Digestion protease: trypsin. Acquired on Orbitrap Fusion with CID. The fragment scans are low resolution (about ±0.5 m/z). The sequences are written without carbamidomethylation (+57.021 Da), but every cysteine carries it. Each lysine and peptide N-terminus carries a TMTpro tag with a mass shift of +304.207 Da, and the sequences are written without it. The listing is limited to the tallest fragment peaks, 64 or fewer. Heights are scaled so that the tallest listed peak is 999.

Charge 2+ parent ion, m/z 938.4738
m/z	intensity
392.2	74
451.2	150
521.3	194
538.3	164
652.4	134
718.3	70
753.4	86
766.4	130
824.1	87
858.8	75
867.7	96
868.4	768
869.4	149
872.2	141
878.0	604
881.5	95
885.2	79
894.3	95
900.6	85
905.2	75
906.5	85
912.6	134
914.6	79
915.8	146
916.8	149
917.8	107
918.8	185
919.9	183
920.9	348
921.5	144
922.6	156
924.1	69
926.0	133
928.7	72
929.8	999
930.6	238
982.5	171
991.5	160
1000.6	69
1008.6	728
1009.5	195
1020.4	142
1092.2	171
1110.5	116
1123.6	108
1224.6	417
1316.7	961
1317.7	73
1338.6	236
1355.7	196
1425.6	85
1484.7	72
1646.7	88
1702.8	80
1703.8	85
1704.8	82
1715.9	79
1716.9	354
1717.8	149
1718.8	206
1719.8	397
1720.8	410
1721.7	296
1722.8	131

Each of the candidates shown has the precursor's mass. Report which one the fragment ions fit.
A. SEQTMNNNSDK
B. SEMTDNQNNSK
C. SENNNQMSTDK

SEMTDNQNNSK, option B.

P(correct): 99%
Ions assigned: 392.2 (b1), 521.3 (b2), 538.3 (y2), 652.4 (b3 or y3), 753.4 (b4), 766.4 (y4), 868.4 (b5), 869.4 (b5 M+1), 929.8 (prec-H2O++), 982.5 (b6), 991.5 (y6-NH3), 1008.6 (y6), 1009.5 (y6 M+1), 1110.5 (b7), 1123.6 (y7), 1224.6 (y8), 1338.6 (b9), 1355.7 (y9), 1425.6 (b10), 1484.7 (y10)